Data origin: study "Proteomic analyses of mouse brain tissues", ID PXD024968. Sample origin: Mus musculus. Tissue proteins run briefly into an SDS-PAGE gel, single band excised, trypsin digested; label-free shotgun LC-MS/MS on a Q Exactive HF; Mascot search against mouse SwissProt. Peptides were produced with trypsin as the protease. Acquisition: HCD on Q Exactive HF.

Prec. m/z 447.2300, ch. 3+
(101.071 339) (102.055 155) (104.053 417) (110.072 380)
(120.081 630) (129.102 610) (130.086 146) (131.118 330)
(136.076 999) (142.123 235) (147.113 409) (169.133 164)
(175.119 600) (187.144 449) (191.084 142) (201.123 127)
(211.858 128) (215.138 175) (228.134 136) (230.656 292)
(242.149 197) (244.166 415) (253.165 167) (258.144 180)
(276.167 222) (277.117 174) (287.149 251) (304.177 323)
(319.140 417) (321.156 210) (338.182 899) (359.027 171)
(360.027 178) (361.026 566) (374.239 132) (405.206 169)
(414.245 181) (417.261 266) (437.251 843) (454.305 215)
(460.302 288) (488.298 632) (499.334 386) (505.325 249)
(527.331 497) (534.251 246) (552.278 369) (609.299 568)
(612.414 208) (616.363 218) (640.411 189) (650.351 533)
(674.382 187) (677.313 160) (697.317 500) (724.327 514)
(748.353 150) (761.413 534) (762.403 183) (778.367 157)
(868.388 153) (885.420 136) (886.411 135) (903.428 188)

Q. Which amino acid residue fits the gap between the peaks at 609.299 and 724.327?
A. The observed gap, 115.028, agrees with the residue mass of aspartate (D), 115.027.

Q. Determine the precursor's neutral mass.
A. It is 1338.668 Da, since (m/z − 1.00728) × 3 gives that value.

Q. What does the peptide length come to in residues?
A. Residue count: 11.

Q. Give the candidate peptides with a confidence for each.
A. FRLAQDGDVYR
Confidence: confident

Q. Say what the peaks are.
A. {"imm Y": 136.076, "y2": 338.182, "y3": 437.251, "b4": 488.298, "imm F": 120.081, "y1": 175.119, "y5": 609.299, "y6": 724.327, "y4": 552.278, "imm Q": 101.071, "b2": 304.177, "a4": 460.302, "b3": 417.261, "b2-NH3": 287.149, "b5": 616.363, "y2-NH3": 321.156, "b8": 903.428, "b8-H2O": 885.420, "b8-NH3": 886.411}

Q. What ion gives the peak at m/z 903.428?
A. You are looking at b8 at m/z 903.428, which corresponds to the first 8 residues (FRLAQDGD), charge 1+.

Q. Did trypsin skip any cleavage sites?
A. 1 skipped, after R2.

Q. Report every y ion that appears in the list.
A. y1, y2, y3, y4, y5 and y6.

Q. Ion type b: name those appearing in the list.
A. b2, b3, b4, b5 and b8.